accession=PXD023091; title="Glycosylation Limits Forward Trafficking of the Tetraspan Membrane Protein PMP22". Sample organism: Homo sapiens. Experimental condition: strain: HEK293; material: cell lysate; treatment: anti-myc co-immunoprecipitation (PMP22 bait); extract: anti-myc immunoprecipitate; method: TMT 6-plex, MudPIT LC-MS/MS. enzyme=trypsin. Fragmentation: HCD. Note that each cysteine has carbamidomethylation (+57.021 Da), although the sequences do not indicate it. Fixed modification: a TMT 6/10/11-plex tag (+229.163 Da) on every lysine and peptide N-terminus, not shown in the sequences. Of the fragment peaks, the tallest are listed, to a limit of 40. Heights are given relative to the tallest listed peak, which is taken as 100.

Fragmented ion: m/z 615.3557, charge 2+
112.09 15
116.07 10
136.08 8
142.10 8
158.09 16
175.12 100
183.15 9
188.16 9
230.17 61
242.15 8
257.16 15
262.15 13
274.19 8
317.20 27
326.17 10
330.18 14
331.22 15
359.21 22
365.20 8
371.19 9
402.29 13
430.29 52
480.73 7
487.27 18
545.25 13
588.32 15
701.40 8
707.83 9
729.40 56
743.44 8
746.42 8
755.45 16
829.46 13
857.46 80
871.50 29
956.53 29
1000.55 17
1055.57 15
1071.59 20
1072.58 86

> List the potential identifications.
EQELQVVR (confidence 99%)

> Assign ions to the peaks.
m/z 175.12: y1
m/z 857.46: b5
m/z 230.17: intact tag
m/z 729.40: b4
m/z 956.53: b6
m/z 871.50: y7
m/z 359.21: b1
m/z 487.27: b2
m/z 158.09: y1-NH3
m/z 331.22: a1
m/z 257.16: y2-NH3
m/z 112.09: imm. R-NH3
m/z 588.32: a3
m/z 829.46: a5
m/z 371.19: int(QEL)
m/z 743.44: y6
m/z 242.15: int(LQ)
m/z 274.19: y2
m/z 701.40: a4